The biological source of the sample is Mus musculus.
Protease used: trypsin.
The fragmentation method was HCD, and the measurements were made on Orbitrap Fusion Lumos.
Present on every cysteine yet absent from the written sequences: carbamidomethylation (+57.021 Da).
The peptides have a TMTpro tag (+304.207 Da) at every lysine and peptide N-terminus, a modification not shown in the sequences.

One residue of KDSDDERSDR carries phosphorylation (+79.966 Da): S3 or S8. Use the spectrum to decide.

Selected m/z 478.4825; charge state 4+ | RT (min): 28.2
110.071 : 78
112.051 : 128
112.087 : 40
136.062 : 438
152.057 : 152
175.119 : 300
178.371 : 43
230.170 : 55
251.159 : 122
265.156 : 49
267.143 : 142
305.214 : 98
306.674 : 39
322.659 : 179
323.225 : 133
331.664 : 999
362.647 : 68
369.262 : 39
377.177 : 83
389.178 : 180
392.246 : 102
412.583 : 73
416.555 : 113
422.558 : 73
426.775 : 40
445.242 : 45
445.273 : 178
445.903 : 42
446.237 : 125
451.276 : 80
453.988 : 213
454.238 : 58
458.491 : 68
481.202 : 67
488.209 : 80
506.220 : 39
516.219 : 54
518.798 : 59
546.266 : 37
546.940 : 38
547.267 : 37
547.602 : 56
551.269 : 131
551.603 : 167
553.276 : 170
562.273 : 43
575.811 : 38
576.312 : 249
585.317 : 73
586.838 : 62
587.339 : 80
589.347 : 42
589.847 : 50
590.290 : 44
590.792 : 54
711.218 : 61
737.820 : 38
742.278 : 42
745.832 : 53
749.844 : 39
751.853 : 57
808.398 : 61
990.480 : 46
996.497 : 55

Supporting ion data: y4++ at 267.143, y5++ at 331.664 and y6++ at 389.178. Fit: S3, not S8. site: S3 | peptide: KDS(ph)DDERSDR.

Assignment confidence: confident
Ions assigned: 331.664 [y5++], 175.119 [y1], 576.312 [b5-H3PO4++], 453.988 [precursor-H3PO4++++], 389.178 [y6++], 322.659 [y5-H2O++], 267.143 [y4++], 305.214 [intact tag], 377.177 [y3], 488.209 [int. DERS], 481.202 [y8-H3PO4++], 518.798 [b4-H3PO4++], 454.238 [precursor-H3PO4++++ M+1], 112.087 [immonium R-NH3], 426.775 [b2++], 369.262 [b1++]